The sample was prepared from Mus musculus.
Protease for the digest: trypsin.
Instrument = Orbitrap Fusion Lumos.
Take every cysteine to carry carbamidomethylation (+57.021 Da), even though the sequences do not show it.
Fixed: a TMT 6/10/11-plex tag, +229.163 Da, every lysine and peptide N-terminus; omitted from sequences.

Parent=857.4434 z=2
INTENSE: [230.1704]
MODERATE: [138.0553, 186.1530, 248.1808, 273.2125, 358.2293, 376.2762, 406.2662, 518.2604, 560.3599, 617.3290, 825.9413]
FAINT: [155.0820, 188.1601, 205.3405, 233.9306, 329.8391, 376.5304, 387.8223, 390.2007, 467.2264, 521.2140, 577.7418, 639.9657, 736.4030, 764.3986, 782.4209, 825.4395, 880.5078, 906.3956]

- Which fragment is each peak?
  376.2762 y1 +K, 560.3599 y3 +PS, 358.2293 b1 +Q, 518.2604 b2 +C, 617.3290 b3 +V, 764.3986 b4 +F, 736.4030 a4, 825.4395 prec-CH4SO 2+, 230.1704 cleaved tag, 825.9413 prec-CH4SO 2+ iso1

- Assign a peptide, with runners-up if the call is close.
  1. QCVFM(ox)ENPSK 99%

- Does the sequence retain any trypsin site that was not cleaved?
  Zero.